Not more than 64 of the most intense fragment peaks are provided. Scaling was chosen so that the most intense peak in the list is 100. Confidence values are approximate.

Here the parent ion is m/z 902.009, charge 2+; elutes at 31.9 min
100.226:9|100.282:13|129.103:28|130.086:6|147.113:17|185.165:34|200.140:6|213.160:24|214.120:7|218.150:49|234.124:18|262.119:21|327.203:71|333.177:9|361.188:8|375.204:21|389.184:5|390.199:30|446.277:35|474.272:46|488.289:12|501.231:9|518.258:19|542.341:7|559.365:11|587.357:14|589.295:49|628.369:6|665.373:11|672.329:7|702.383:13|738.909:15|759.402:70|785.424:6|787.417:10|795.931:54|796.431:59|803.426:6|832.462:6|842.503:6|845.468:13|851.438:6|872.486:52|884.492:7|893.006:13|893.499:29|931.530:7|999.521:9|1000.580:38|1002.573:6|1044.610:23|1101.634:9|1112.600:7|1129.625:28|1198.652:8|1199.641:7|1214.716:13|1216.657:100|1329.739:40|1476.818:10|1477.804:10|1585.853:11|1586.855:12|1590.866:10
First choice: LVNFLSEKLGIAQGDAK (99%)
Modified residues: none
Calculated monoisotopic mass: 1801.9938 Da
Share of listed intensity explained: 92%
Bonds covered: 16 of 16
Protein: Carbonic anhydrase (MMP1299, Q6LXQ0)
Residues: 21-37
Taxon: Methanococcus maripaludis
Order not shown by the fragments: none
Explained peaks: 129.10 = y1-H2O; 130.09 = y1-NH3; 147.11 = y1; 185.17 = a2; 200.14 = y2-H2O; 213.16 = b2; 214.12 = int. VN; 218.15 = y2; 234.12 = int. NF-CO; 262.12 = int. NF; 327.20 = b3; 333.18 = y3; 361.19 = int. VNF; 375.20 = int. NFL; 390.20 = y4; 446.28 = a4; 474.27 = b4; 501.23 = y5-NH3; 518.26 = y5; 559.37 = a5; 587.36 = b5; 589.30 = y6; 665.37 = y13²⁺; 702.38 = y7; 738.91 = y14²⁺; 759.40 = y8; 785.42 = b7-H2O; 787.42 = y15-NH3²⁺; 795.93 = y15²⁺; 796.43 = y15²⁺ M+1; 803.43 = b7; 845.47 = y16²⁺; 872.49 = y9; 893.01 = p-H2O²⁺; 893.50 = p-NH3²⁺; 931.53 = b8; 1000.58 = y10; 1044.61 = b9; 1101.63 = b10; 1112.60 = y11-NH3; 1129.63 = y11; 1198.65 = y12-H2O; 1199.64 = y12-NH3; 1214.72 = b11; 1216.66 = y12; 1329.74 = y13; 1476.82 = y14; 1585.85 = b15; 1586.86 = b15 M+1; 1590.87 = y15

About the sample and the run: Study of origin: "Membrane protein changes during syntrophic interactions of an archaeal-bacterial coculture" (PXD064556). The study's record names Nitratidesulfovibrio vulgaris str. Hildenborough and Methanococcus maripaludis S2. The protease here was trypsin. Spectra were recorded on Orbitrap Exploris 480 using HCD fragmentation.